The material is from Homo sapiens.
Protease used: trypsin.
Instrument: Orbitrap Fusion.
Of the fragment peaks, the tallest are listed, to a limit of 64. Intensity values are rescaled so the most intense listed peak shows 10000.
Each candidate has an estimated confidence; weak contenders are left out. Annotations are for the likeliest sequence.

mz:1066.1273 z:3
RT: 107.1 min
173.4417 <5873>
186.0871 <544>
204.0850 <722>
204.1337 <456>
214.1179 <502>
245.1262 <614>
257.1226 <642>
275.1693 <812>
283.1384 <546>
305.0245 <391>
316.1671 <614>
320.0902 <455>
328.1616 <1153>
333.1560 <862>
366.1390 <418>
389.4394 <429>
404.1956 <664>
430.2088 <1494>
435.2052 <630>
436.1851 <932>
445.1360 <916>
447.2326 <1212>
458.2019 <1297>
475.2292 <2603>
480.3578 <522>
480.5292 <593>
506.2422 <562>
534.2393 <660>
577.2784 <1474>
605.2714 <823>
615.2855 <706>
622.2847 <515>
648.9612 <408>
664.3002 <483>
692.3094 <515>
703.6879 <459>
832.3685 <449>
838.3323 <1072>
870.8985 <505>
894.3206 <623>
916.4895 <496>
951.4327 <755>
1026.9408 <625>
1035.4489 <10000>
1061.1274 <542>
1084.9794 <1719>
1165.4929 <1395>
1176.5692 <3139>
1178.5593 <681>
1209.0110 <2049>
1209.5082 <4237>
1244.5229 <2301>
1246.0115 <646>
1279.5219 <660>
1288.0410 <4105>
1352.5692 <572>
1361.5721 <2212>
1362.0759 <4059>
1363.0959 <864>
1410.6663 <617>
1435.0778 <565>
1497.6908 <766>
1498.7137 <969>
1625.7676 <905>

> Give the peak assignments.
* 204.1337 = y2 +GK
* 275.1693 = y3 +A
* 436.1851 = y4 +C(+58.01)
* 838.3323 = y7 +C(+58.01)QL
* 951.4327 = y8 +L
* 1176.5692 = y10 +PK
* 1410.6663 = y12 +SF
* 1497.6908 = y13 +S
* 1625.7676 = y14 +Q
* 870.8985 = y15++ +D
* 1035.4489 = y18++ +PC(+58.01)A
* 1084.9794 = y19++ +V
* 1165.4929 = y20++ +C(+58.01)
* 1209.0110 = y21++ +S
* 1244.5229 = y22++ +A
* 1288.0410 = y23++ +S
* 1361.5721 = y24++ +F
* 214.1179 = b3 +AAA
* 328.1616 = b4 +N
* 475.2292 = b5 +F
* 1026.9408 = y18-NH3++
* 1279.5219 = y23-NH3++
* 1352.5692 = y24-H2O++
* 458.2019 = b5-NH3
* 605.2714 = b6-NH3
* 692.3094 = b7-NH3
* 447.2326 = a5
* 186.0871 = int(AN)
* 245.1262 = int(FP)
* 257.1226 = int(AAN)
* 320.0902 = int(ASC(+58.01))
* 333.1560 = int(ANF)
* 445.1360 = int(PC(+58.01)AD)
* 1209.5082 = y21++ iso1
* 1362.0759 = y24++ iso1

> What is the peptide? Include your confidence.
AAANFFSASC(+58.01)VPC(+58.01)ADQSSFPKLC(+58.01)QLC(+58.01)AGK [99%]

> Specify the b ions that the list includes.
b3, b4 and b5.

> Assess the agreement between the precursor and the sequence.
A theoretical m/z of 1066.1292 puts the error at -1.8 ppm.

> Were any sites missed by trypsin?
After K21; 1 in total.